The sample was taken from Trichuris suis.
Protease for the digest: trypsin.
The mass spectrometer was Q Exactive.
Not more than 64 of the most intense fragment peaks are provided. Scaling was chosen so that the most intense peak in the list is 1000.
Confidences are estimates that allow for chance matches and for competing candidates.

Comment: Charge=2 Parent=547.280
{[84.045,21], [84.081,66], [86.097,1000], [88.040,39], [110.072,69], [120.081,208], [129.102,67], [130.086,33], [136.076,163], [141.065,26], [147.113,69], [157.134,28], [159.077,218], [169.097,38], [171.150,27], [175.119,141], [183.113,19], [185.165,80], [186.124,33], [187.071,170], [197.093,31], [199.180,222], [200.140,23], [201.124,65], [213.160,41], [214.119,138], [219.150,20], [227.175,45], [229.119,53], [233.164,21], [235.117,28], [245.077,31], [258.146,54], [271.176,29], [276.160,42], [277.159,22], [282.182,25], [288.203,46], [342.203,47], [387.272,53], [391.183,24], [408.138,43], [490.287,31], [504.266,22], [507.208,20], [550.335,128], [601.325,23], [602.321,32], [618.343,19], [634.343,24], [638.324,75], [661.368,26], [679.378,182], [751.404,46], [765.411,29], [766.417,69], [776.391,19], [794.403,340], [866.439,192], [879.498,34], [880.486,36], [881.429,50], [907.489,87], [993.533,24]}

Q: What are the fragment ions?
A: {"175.119": "y(1) +R", "288.203": "y(2) +I", "387.272": "y(3) +V", "550.335": "y(4) +Y", "679.378": "y(5) +E", "794.403": "y(6) +D", "907.489": "y(7) +L", "187.071": "b(2) +DA", "271.176": "y(2)-NH3", "661.368": "y(5)-H2O", "776.391": "y(6)-H2O", "88.040": "a(1)", "159.077": "a(2)", "185.165": "internal VI-CO", "201.124": "internal LD-CO", "213.160": "internal VI", "229.119": "internal LD", "245.077": "internal DE", "408.138": "internal DEY", "507.208": "internal DEYV", "84.045": "imm(E-H2O)", "86.097": "imm(L/I)", "136.076": "imm(Y)"}

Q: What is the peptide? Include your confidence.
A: DALDEYVIR [secure, 99%]

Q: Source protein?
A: Propionyl-CoA carboxylase alpha chain, mitochondrial (M514_17797, A0A085NKE2), residues 402 to 410; it is shared, with other genes numbering 1.